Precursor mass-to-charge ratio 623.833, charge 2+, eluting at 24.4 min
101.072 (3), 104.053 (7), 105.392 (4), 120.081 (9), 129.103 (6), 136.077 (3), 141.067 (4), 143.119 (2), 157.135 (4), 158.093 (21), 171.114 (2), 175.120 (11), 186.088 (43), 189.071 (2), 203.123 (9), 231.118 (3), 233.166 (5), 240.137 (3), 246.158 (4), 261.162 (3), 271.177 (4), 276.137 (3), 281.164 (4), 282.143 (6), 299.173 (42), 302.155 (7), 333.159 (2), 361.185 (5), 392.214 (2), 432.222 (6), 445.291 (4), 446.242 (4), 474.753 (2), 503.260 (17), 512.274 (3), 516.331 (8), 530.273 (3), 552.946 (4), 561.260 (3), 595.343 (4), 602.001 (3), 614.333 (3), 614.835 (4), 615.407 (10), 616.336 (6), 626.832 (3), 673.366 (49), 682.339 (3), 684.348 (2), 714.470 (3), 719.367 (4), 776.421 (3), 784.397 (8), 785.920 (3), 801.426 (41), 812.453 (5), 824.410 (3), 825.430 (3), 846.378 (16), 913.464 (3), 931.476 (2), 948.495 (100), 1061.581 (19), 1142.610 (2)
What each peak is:
175.120  y1
361.185  y3
432.222  y4
503.260  y5
673.366  y7
801.426  y8
948.495  y9
474.753  y9^2
1061.581  y10
186.088  b2
299.173  b3
446.242  b4
784.397  y8-17
392.214  y8-18^2
931.476  y9-17
281.164  b3-18
282.143  b3-17
158.093  a2
271.177  a3
143.119  int GI-28
171.114  int GI
233.166  int IF-28
261.162  int IF
276.137  int FQ
333.159  int FQG
101.072  immonium Q
120.081  immonium F
Matches:
1. NAIFQGIAAGER: very strong, 99%
Modified residues: none
Calculated mass: 1245.6466 Da
Intensity explained: 72%
Protein's organism: Acididesulfobacillus acetoxydans
Precursor neutral mass: 1245.651 Da

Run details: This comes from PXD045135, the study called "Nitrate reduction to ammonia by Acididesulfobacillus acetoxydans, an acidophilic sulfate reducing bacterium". The sample material stems from Acididesulfobacillus acetoxydans. Experimental condition: strain: DSM 29876; material: cells; medium: anoxic basal medium with glycerol and yeast extract; time: mid-exponential phase; treatment: nitrate as electron acceptor (20 mM nitrate). The protease here was trypsin. The fragmentation method was HCD, and the measurements were made on Orbitrap Exploris 480.